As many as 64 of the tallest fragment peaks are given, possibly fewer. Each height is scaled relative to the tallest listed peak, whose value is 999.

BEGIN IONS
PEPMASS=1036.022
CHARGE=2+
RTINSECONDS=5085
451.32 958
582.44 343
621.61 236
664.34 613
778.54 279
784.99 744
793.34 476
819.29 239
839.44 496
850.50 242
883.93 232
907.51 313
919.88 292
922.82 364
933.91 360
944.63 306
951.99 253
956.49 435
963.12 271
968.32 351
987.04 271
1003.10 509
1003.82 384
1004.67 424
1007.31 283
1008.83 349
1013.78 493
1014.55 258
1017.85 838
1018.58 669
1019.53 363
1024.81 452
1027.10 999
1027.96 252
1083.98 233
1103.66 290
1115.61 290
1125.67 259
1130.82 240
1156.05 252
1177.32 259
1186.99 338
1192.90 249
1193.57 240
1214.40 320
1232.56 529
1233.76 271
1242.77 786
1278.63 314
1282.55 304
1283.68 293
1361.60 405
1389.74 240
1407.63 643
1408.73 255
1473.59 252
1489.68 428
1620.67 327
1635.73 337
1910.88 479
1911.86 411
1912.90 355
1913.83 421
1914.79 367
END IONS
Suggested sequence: [+304.2071]-MLDEYFEEQMK[+304.2071] 0.99
PTMs: a TMTpro tag on the N-terminus and a TMTpro tag on K11
Chemical formula: C80[13C]14H145N15[15N]4O28S2
Monoisotopic mass: 2070.0299 Da
Matched intensity: 36%
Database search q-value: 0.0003
Species: Homo sapiens
Order not fixed by the main ion series: L2-D3
Labelled peaks:
m/z 1027.10: precursor-H2O++
m/z 451.32: y1
m/z 1407.63: y8
m/z 664.34: b3
m/z 1232.56: b7
m/z 839.44: y4
m/z 793.34: b4
m/z 956.49: b5
m/z 1489.68: b9
m/z 1361.60: b8
m/z 968.32: y5
m/z 582.44: y2
m/z 1635.73: y10
m/z 1620.67: b10
m/z 1278.63: y7
m/z 1115.61: y6
m/z 1103.66: b6
m/z 1233.76: b7 iso1
m/z 1408.73: y8 iso1
m/z 1389.74: y8-H2O

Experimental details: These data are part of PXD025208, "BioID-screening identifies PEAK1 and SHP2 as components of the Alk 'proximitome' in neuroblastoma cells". The sample under study is from Homo sapiens. Streptavidin pull-down of biotinylated proteins, on-bead LysC/trypsin digestion, TMTpro 16-plex labelling, high-pH reversed-phase fractionation into 5 fractions; nanoLC C18 on Orbitrap Fusion Lumos, SPS-MS3 reporter quantitation. Recorded for this sample: strain: neuroblastoma cell line expressing inducible ALK-BirA*; material: cells; extract: streptavidin pull-down of biotinylated proteins. Enzymatic digestion was performed using trypsin. Fragmentation was carried out by CID, with Orbitrap Fusion Lumos as the instrument. MS2 resolution: low (0.5 m/z tolerance).